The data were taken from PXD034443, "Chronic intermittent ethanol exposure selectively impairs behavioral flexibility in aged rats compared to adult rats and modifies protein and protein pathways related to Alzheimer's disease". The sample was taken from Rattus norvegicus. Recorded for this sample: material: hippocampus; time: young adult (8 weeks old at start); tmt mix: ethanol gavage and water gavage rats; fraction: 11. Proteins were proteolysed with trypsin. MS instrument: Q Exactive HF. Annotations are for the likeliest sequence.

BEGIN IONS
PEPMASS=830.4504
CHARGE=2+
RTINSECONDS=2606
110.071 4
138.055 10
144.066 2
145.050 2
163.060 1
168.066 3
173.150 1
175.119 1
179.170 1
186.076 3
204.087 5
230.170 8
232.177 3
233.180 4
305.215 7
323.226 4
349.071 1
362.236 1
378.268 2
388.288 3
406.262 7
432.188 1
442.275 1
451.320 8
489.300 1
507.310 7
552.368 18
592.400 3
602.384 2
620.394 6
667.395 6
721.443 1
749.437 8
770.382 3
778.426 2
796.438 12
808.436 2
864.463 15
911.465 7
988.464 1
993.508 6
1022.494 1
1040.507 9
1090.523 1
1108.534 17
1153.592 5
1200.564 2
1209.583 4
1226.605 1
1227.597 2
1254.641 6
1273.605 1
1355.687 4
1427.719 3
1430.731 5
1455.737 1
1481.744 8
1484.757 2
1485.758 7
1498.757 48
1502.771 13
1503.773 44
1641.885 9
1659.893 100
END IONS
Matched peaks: 305.215 [tag ion] | 378.268 [a1] | 406.262 [b1] | 451.320 [y1] | 489.300 [b2-H2O] | 507.310 [b2] | 552.368 [y2] | 592.400 [a3] | 602.384 [b3-H2O] | 620.394 [b3] | 667.395 [y3] | 721.443 [a4] | 749.437 [b4] | 778.426 [y4-H2O] | 796.438 [y4] | 864.463 [b5] | 911.465 [y5] | 993.508 [b6] | 1022.494 [y6-H2O] | 1040.507 [y6] | 1090.523 [b7-H2O] | 1108.534 [b7] | 1153.592 [y7] | 1209.583 [b8] | 1254.641 [y8] | 1659.893 [precursor]
Top hit: [+304.2071]-TTIEDEDTK[+304.2071]
Confidence: 99%
Modifications: a TMTpro tag on the N-terminus and a TMTpro tag on K9; Chemical formula: C58[13C]14H120N12[15N]4O27; Precursor error: +0.2 ppm; Explained intensity: 55%; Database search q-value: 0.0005; Observed mass: 1658.886 Da; Order taken from the database: none